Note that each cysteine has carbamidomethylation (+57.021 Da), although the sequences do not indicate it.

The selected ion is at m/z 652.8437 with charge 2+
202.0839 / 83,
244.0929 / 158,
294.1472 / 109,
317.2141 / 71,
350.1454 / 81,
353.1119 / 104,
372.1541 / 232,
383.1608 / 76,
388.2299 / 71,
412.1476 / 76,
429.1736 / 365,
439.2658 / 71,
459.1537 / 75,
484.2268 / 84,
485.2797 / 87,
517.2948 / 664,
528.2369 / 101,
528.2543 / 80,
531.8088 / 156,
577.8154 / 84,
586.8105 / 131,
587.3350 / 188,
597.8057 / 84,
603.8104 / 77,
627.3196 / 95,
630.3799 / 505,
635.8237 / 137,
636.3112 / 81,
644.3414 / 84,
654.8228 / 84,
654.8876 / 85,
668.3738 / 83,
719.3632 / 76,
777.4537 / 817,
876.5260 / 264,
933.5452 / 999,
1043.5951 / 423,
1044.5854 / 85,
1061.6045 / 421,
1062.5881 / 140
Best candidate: DQQGVFLAEGLK - confident
Modified residues: none
Formula: C58H93N15O19
Calculated monoisotopic mass: 1303.6772 Da
Error: -3.3 ppm
Matched intensity: 70%
Protein match: RNA methyltransferase, TrmH family (BruAb1_0146, Q57FM6)
Location: 51-62
Taxon: Brucella abortus
Observed mass: 1303.673 Da
Annotation: 317.2141 is y3, 517.2948 is y5, 630.3799 is y6, 777.4537 is y7, 876.5260 is y8, 933.5452 is y9, 1061.6045 is y10, 244.0929 is b2, 372.1541 is b3, 429.1736 is b4, 528.2369 is b5, 1043.5951 is y10-H2O, 1044.5854 is y10-NH3, 586.8105 is y11-NH3(2+), 412.1476 is b4-NH3, 644.3414 is precursor-NH3(2+)

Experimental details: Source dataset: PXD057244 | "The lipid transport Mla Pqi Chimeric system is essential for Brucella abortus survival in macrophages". The biological source of the sample is Brucella abortus. Sample details: material: cell lysate; extract: Strep-tag affinity pull-down of MpcA (MagStrep XT beads). The proteins had been digested by trypsin. Instrument = timsTOF Pro.